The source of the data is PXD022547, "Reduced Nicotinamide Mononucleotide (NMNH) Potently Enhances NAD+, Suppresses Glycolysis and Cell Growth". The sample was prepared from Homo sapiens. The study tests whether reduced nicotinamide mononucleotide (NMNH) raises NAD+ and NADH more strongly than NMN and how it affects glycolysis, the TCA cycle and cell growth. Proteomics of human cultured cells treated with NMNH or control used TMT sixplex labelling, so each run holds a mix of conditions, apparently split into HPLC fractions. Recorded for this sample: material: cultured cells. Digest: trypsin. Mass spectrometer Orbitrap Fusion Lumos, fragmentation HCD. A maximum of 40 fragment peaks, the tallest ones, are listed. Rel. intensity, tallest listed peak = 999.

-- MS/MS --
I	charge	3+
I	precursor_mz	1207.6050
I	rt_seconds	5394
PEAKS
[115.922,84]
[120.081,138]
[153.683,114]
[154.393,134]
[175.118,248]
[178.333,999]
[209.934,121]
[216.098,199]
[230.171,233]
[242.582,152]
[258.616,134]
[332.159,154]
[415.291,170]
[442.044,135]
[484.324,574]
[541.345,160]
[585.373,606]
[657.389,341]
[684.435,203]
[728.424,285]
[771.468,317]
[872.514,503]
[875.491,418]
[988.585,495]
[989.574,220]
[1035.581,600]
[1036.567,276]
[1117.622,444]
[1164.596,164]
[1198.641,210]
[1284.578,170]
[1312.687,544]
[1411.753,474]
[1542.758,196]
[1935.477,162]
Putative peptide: GK[TMT6plex]NQAFIEMNTEEAANTMVNYYTSVTPVLR
P(correct): 0.99
Mods: a TMT 6/10/11-plex tag on K2
Chemical formula: C155[13C]4H251N40[15N]O51S2
Error: +2.2 ppm
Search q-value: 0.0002
Source protein: Polypyrimidine tract-binding protein 1 (PTBP1, P26599)
Protein positions: 93-122
Protein's organism: Homo sapiens
Residues whose order the peaks leave open: G1-K2, N3-Q4, M9-M18, P27-L29
Peak identities: 120.081 F immonium | 175.118 y1 | 216.098 int(NT) | 230.171 tag ion | 415.291 b2 | 484.324 y4 | 585.373 y5 | 657.389 b4 | 684.435 y6 | 728.424 b5 | 771.468 y7 | 872.514 y8 | 875.491 b6 | 988.585 b7 | 1035.581 y9 | 1117.622 b8 | 1198.641 y10 | 1312.687 y11 | 1411.753 y12